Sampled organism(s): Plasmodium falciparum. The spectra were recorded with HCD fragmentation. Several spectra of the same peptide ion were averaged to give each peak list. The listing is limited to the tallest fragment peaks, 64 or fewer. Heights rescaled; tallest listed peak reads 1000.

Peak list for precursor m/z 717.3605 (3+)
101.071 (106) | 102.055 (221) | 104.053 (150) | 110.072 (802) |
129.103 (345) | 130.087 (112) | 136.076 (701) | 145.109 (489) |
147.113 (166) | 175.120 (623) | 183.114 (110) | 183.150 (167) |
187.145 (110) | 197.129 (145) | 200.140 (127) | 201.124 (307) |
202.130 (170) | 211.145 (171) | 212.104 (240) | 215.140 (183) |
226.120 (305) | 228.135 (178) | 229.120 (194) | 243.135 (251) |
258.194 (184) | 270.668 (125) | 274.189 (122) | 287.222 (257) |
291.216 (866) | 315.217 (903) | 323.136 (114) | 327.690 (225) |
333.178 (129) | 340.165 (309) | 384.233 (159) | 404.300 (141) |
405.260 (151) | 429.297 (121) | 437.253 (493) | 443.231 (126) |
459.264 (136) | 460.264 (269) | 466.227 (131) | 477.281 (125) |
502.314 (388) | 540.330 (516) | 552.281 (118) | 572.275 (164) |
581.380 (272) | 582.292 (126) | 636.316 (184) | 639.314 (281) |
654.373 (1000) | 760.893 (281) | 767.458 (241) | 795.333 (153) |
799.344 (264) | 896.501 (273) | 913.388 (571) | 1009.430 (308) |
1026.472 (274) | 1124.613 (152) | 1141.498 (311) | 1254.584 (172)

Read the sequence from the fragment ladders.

From precursor m/z 717.3605 and charge 3+, the neutral mass comes to 2149.060 Da.

y series from the C-terminal end, starting value H2O + H+ (19.018):
y1 175.120: +156.102 = R
y2 274.189: +99.069 = V
y3 437.253: +163.064 = Y
y4 552.281: +115.028 = D
y5 639.314: +87.033 = S
y 799.344: +160.030 = a mass that would fit C + G
y 913.388: +114.044 = N
y 1026.472: +113.084 = L/I
y 1141.498: +115.026 = D
y 1254.584: +113.086 = L/I
Taking the last y ion from MH+ leaves 895.48 = an unread stretch

b ladder, read from the N-terminal end, beginning with a proton (1.007):
b1 202.130: +201.123 = G with the terminal +144.10
b2 315.217: +113.087 = L/I
b4 540.330: +225.113 = a mass that would fit P + Q
b5 654.373: +114.043 = N
b6 767.458: +113.085 = L/I
b7 896.501: +129.043 = E
b9 1124.613: +228.112 = a mass that would fit D + L/I, or E + V, or M + P

The steps fix [+144.1021]-GL<gap 225.113>NLELDLN<gap 160.030>SDYVR, where a mass stands for residues that they leave open. Any L could be I.

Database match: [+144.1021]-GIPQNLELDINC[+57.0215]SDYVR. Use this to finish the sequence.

225.113 = PQ (calculated 225.111)
160.030 = C[+57.0215] (calculated 160.031)
Whole peptide: calculated 2149.060 Da, measured 2149.060.

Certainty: confident
Interpreted peaks: 101.071 immonium Q, 102.055 immonium E, 136.076 immonium Y, 145.109 intact tag, 175.120 y1, 183.150 IP-CO internal, 200.140 NL-CO internal, 201.124 LD-CO internal, 202.130 b1, 211.145 IP internal, 215.140 LE-CO internal, 226.120 PQ internal, 228.135 NL internal, 229.120 LD internal, 243.135 LE internal, 274.189 y2, 287.222 a2, 315.217 b2, 340.165 PQN internal, 437.253 y3, 540.330 b4, 552.281 y4, 582.292 PQNLE internal, 639.314 y5, 654.373 b5, 767.458 b6, 799.344 y6, 896.501 b7, 913.388 y7, 1026.472 y8, 1124.613 b9, 1141.498 y9, 1254.584 y10